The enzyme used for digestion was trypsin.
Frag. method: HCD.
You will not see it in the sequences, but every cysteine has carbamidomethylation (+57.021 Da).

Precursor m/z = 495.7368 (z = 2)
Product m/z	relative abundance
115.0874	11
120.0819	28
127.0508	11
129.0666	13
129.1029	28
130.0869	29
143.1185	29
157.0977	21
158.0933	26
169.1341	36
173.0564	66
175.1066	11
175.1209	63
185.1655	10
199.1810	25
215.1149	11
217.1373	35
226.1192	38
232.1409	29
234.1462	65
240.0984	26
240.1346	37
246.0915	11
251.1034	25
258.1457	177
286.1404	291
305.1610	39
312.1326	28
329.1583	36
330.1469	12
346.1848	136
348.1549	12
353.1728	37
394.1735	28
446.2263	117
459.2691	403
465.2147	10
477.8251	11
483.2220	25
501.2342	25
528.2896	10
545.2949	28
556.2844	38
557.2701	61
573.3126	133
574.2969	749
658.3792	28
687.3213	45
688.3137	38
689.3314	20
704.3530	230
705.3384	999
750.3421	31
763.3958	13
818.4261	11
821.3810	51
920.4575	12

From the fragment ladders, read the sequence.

With a charge of 2+, the precursor at m/z 495.7368 amounts to 989.459 Da as a neutral molecule.

From the C-terminus, the y series, with water plus one proton (19.018) as its origin:
y1 175.1209: +156.1031 = R
y2 232.1409: +57.0200 = G
y3 346.1848: +114.0439 = N
y4 459.2691: +113.0843 = L/I
y5 574.2969: +115.0278 = perhaps D
y6 705.3384: +131.0415 = M
y7 818.4261: +113.0877 = L/I
The gap from the last y ion to the whole peptide (MH+) is 172.04, which corresponds to possibly D + G

b ions, from the N-terminus, starting at a proton (1.007):
b2 173.0564: +172.0491 = possibly D + G
b3 286.1404: +113.0840 = L/I

Partial sequence: [172.0491]LM[115.0278]LNGR. L is written for L/I.

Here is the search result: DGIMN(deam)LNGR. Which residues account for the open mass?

DG weighs 172.048, for the gap of 172.0491.
N(deam) weighs 115.027, for the gap of 115.0278.
The peptide's calculated mass is 989.460 Da.

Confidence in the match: very strong
Annotation: 175.12: y1, 232.14: y2, 346.18: y3, 459.27: y4, 574.30: y5, 705.34: y6, 353.17: y6++, 818.43: y7, 173.06: b2, 286.14: b3, 158.09: y1-NH3, 215.11: y2-NH3, 329.16: y3-NH3, 557.27: y5-NH3, 688.31: y6-NH3, 258.15: a3